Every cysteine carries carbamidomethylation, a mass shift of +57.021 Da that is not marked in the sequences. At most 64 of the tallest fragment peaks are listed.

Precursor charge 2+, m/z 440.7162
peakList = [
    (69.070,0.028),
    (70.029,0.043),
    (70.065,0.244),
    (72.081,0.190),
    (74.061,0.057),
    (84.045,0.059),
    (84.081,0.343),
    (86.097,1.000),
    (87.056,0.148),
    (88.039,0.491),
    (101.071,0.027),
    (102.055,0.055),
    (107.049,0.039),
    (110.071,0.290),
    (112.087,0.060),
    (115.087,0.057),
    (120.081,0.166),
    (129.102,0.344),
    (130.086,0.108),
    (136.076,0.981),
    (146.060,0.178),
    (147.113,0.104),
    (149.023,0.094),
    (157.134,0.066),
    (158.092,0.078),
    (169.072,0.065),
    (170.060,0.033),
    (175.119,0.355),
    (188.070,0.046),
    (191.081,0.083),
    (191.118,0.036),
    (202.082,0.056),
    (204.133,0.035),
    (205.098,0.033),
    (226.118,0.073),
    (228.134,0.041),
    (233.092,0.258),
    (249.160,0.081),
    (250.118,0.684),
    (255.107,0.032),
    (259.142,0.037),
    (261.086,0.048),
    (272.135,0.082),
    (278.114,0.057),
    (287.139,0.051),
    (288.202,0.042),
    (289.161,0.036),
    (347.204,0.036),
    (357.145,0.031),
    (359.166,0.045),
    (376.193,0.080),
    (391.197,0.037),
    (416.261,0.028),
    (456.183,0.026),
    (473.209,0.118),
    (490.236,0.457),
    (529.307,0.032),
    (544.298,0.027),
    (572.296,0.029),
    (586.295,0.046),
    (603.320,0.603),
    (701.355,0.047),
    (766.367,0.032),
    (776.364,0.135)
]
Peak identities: y1 at 175.119, y2 at 289.161, y3 at 376.193, y4 at 490.236, y5 at 603.320, b2 at 278.114, b3 at 391.197, y1-NH3 at 158.092, y2-NH3 at 272.135, y3-NH3 at 359.166, y4-NH3 at 473.209, y5-NH3 at 586.295, b2-NH3 at 261.086, a1 at 87.056, a2 at 250.118, internal NS at 202.082, internal LN at 228.134, imm L/I at 86.097, imm R-NH3 at 112.087, imm Y at 136.076
Sequence: NYLNSNR (99%)
Formula: C36H57N13O13; Error: -2.3 ppm; Cleavages seen: 5 of 6; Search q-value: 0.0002; Observed mass: 879.418 Da; Stretches of unproven order: N1-Y2

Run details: This sample is of Schistosoma mansoni origin. The protein sample was treated with trypsin for digestion.